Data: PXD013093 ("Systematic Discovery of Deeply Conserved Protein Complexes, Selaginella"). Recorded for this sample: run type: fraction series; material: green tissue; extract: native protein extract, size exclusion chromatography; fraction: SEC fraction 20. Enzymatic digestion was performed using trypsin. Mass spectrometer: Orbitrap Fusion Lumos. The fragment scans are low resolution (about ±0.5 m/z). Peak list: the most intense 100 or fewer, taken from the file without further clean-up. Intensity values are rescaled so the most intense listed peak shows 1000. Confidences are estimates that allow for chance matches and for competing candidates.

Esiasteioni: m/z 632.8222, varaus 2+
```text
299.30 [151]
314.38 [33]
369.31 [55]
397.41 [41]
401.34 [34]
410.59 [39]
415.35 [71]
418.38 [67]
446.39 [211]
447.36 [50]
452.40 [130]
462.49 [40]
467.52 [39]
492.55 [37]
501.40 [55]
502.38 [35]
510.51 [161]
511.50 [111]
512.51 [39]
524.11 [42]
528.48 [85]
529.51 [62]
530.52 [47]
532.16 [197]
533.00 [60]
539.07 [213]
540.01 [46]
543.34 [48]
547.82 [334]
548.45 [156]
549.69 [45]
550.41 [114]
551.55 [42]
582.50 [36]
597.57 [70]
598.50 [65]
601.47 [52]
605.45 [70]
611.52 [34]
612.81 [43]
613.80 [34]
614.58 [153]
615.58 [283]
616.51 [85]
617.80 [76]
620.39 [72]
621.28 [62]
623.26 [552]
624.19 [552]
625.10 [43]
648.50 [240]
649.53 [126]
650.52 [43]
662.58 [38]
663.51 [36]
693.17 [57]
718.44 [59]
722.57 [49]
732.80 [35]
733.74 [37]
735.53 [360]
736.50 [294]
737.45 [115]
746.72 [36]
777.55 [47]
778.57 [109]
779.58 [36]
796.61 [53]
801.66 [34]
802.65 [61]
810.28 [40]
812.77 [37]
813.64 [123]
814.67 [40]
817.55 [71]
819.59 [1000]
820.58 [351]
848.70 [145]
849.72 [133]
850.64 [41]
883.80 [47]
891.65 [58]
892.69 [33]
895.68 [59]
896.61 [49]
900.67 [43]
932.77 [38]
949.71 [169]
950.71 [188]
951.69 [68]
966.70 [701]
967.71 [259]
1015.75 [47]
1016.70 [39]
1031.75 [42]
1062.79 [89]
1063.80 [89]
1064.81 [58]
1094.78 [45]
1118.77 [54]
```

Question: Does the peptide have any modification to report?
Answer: No, nothing to report.

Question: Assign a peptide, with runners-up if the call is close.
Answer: GLQFPNGVSMSK
Reliability: near certain, 99%
Alternatives: none found

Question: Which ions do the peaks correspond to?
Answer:
m/z 299.30: b3
m/z 418.38: a4
m/z 446.39: b4
m/z 447.36: b4 iso1
m/z 452.40: y4
m/z 539.07: y10-18^2+
m/z 547.82: y10^2+
m/z 722.57: y7
m/z 796.61: b8-17
m/z 813.64: b8
m/z 814.67: b8 iso1
m/z 819.59: y8
m/z 820.58: y8 iso1
m/z 900.67: b9
m/z 966.70: y9
m/z 967.71: y9 iso1
m/z 1031.75: b10
m/z 1094.78: y10
m/z 1118.77: b11